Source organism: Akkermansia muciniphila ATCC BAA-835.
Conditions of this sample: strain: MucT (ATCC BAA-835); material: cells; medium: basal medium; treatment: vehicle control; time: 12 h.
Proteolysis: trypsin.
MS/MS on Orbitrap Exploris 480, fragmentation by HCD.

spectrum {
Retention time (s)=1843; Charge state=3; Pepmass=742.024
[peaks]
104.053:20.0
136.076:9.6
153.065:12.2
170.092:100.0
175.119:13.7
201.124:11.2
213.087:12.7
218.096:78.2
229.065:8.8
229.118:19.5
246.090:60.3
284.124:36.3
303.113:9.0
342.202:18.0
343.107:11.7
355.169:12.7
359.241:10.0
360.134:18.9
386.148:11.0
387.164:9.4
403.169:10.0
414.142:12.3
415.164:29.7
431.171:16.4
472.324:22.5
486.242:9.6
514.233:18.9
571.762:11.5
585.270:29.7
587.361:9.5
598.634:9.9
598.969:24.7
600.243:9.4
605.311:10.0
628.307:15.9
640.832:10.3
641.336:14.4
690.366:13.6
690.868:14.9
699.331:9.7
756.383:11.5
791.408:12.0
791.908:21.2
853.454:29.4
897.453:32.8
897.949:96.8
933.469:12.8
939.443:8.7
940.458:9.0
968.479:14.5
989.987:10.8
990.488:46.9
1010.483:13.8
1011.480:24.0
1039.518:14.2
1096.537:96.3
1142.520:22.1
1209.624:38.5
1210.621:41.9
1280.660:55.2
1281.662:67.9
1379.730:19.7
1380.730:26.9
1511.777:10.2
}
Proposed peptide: NMGGAPDAMVAIGADHEDIAIR 99%
PTMs: none
Chemical formula: C92H150N28O32S2
Theoretical neutral mass: 2223.0412 Da
Explained intensity: 65%
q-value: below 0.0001
Precursor neutral mass: 2223.050 Da
Marked peaks:
- 104.053: immonium M
- 175.119: y1+
- 201.124: internal DI-CO
- 213.087: internal PD
- 218.096: a2+
- 229.065: b2-NH3+
- 229.118: internal DI
- 246.090: b2+
- 284.124: internal APD
- 303.113: b3+
- 343.107: b4-NH3+
- 359.241: y3+
- 360.134: b4+
- 414.142: b5-NH3+
- 415.164: internal PDAM
- 431.171: b5+
- 472.324: y4+
- 514.233: internal PDAMV
- 585.270: internal PDAMVA
- 605.311: y11++
- 640.832: y12++
- 641.336: y12++ isotope
- 690.366: y13++
- 690.868: y13++ isotope
- 791.408: y15++
- 791.908: y15++ isotope
- 853.454: y7+
- 897.453: y17++
- 968.479: y8+
- 989.987: y20++
- 1039.518: y9+
- 1096.537: y10+
- 1209.624: y11+
- 1210.621: y11+ isotope
- 1280.660: y12+
- 1281.662: y12+ isotope
- 1379.730: y13+
- 1380.730: y13+ isotope